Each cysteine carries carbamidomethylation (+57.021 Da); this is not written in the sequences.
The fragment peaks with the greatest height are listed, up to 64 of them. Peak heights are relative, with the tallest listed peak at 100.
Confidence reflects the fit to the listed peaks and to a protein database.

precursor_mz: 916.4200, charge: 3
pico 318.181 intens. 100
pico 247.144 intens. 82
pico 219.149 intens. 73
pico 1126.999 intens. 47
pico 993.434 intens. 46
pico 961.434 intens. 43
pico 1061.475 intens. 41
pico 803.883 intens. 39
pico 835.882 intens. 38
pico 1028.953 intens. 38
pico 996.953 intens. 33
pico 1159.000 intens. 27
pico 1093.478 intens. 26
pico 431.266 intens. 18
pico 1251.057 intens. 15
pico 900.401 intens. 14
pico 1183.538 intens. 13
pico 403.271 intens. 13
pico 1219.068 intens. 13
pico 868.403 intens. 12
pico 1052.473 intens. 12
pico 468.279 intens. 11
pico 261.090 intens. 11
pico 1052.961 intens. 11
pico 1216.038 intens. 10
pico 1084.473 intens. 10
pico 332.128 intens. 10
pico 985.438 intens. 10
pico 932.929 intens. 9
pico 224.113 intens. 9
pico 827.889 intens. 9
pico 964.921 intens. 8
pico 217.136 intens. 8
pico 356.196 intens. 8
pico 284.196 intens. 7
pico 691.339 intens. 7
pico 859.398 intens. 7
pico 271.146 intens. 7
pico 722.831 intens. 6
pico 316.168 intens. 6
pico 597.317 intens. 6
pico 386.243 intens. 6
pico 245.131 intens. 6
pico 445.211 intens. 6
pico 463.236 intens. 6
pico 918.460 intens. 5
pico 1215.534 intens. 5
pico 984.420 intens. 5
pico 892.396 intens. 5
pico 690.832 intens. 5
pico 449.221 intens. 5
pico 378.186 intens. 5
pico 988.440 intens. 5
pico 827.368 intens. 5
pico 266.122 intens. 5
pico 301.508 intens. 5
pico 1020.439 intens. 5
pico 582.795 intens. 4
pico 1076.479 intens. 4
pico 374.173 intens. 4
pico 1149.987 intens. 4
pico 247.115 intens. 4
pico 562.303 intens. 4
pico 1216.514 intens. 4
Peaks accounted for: 468.28 [y3 +HRR]; 597.32 [y4 +E]; 722.83 [y13^2]; 835.88 [y15^2 +PE]; 900.40 [y16^2 +E]; 964.92 [y17^2 +E]; 993.43 [y18^2 +G]; 1028.95 [y19^2 +A]; 1093.48 [y20^2 +E]; 1159.00 [y21^2 +M]; 1215.53 [y22^2 +L]; 1251.06 [y23^2 +A]; 247.14 [b2 +FV]; 318.18 [b3 +A]; 431.27 [b4 +L]; 562.30 [b5 +M]; 691.34 [b6 +E]; 690.83 [y13-64^2]; 803.88 [y15-64^2]; 827.37 [y15-17^2]; 868.40 [y16-64^2]; 932.93 [y17-64^2]; 961.43 [y18-64^2]; 984.42 [y18-18^2]; 996.95 [y19-64^2]; 1020.44 [y19-17^2]; 1061.48 [y20-64^2]; 1084.47 [y20-18^2]; 1127.00 [y21-64^2]; 1149.99 [y21-18^2]; 1183.54 [y22-64^2]; 219.15 [a2]; 403.27 [a4]; 217.14 [internal LM-28]; 245.13 [internal LM]; 261.09 [internal ME]; 284.20 [internal VAL]; 316.17 [internal ALM]; 332.13 [internal MEA]; 374.17 [internal LME]; 445.21 [internal ALME]; 1216.04 [y22^2 M+1]
Proposed peptides:
* FVALMEAGEEPESEAAM[+15.9949]AAAEEHRR [secure]
Modified residues: oxidation on M17; Molecular formula: C114H179N33O42S2; Precursor error: +2.0 ppm; Share of listed intensity explained: 86%; Cleavages seen: 12 of 24; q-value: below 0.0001; Measured neutral mass: 2746.238 Da

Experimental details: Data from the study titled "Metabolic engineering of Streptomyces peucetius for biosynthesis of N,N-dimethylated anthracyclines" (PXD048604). The analysed material came from Streptomyces peucetius subsp. caesius. Proteolytic enzyme: trypsin. Recorded with HCD fragmentation (instrument: Q Exactive HF).